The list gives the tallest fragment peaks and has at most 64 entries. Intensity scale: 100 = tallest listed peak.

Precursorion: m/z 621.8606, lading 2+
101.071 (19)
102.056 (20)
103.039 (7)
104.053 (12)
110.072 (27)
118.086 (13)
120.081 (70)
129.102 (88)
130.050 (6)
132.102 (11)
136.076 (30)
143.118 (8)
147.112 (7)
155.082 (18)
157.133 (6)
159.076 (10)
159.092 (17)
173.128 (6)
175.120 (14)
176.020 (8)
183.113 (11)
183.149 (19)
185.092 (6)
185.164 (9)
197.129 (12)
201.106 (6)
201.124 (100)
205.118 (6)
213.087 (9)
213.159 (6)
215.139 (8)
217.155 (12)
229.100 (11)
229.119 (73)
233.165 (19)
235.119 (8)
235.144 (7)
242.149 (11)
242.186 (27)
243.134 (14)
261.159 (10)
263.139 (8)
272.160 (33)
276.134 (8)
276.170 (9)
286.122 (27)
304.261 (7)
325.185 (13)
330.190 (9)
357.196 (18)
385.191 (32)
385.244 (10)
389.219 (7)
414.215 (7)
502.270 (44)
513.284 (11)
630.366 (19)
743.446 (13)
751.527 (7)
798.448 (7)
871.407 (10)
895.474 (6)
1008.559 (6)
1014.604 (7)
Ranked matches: {"VETGILKPGMVV": "99%"}
Modified residues: none | Calculated monoisotopic mass: 1241.7053 Da | Precursor mass error: +1.0 ppm | Explained intensity: 39% | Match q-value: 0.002 | Precursor neutral mass: 1241.707 Da | Peptide ends: one end was not made by the enzyme | Residues the ladder does not order: V1-E2, T3-I5, P8-M10
Ion assignments: 118.086 (y(1)+), 217.155 (y(2)+), 502.270 (y(5)+), 630.366 (y(6)+), 743.446 (y(7)+), 1014.604 (y(10)+), 229.119 (b(2)+), 1008.559 (b(10)-H2O+), 201.124 (a(2)+), 272.160 (internal TGI), 286.122 (internal PGM), 385.191 (internal PGMV), 385.244 (internal TGIL), 414.215 (internal KPGM), 102.056 (immonium E), 104.053 (immonium M)

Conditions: Taxonomy: Macrostomum lignano. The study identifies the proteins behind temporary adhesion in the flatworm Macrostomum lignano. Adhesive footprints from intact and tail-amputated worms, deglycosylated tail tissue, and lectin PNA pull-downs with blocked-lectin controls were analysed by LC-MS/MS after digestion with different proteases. Recorded for this sample: strain: DV1. Proteolytic enzyme: trypsin. Fragmentation: HCD; instrument: Q Exactive.